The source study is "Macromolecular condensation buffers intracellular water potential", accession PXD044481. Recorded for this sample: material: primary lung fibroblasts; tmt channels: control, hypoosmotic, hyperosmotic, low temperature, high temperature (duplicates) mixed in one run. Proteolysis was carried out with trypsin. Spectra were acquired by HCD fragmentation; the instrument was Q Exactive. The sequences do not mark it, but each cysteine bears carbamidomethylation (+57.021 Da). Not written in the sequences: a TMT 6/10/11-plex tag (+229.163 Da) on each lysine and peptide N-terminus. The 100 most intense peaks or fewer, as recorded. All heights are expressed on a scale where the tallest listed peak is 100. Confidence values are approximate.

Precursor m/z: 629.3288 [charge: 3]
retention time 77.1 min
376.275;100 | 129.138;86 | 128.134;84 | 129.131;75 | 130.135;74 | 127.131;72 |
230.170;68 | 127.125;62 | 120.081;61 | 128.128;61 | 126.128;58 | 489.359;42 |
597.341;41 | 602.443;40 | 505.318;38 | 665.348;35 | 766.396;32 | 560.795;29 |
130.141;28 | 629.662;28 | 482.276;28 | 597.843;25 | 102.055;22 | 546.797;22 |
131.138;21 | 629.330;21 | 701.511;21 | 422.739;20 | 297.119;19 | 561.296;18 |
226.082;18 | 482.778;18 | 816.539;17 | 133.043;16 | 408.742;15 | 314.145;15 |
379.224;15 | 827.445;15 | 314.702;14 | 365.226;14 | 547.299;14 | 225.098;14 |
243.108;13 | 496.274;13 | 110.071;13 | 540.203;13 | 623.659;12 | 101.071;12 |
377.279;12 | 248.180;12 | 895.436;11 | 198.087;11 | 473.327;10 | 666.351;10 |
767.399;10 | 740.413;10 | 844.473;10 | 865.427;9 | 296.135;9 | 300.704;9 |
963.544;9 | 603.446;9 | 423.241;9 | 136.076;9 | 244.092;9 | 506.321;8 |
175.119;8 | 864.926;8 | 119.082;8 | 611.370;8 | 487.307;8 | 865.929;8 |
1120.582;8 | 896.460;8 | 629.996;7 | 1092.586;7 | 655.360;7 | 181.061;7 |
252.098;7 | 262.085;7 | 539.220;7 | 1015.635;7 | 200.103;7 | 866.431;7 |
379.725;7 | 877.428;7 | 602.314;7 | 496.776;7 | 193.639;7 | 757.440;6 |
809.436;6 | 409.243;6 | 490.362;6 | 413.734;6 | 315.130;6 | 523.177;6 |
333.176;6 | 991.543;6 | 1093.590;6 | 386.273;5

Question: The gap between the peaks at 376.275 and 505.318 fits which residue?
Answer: Here the gap is 129.043, a match for glutamate (E) with its residue mass of 129.043.

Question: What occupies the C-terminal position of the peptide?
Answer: Lysine, K.

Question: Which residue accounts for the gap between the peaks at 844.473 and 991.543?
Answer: The residue mass of phenylalanine (F) is 147.068, which matches the gap of 147.070.

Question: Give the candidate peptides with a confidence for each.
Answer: RIEESFETCEK
Assignment confidence: confident
Other possibilities: none in contention

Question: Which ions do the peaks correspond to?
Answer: 102.055: immonium E; 120.081: immonium F; 126.128: tag reporter; 127.125: tag reporter; 127.131: tag reporter; 128.128: tag reporter; 128.134: tag reporter; 129.131: tag reporter; 129.138: tag reporter; 130.135: tag reporter; 130.141: tag reporter; 131.138: tag reporter; 133.043: immonium C(cam); 193.639: b1²⁺; 230.170: tag ion; 262.085: TC internal; 314.702: b3²⁺; 333.176: y3²⁺; 376.275: y1; 377.279: y1 13C; 379.224: b4²⁺; 379.725: b4²⁺ 13C; 386.273: b1; 413.734: b5-H2O²⁺; 422.739: b5²⁺; 423.241: b5²⁺ 13C; 487.307: y2-H2O; 496.274: b6²⁺; 496.776: b6²⁺ 13C; 505.318: y2; 506.321: y2 13C; 560.795: b7²⁺; 561.296: b7²⁺ 13C; 602.314: b8-H2O²⁺; 611.370: b3-NH3; 623.659: parent-NH3³⁺; 629.330: parent³⁺; 629.662: parent³⁺ 13C; 629.996: parent³⁺ 13C2; 665.348: y3; 666.351: y3 13C; 740.413: b4-NH3; 757.440: b4; 766.396: y4; 767.399: y4 13C; 827.445: b5-NH3; 844.473: b5; 877.428: y5-H2O; 895.436: y5; 963.544: a6; 991.543: b6; 1092.586: a7; 1093.590: a7 13C; 1120.582: b7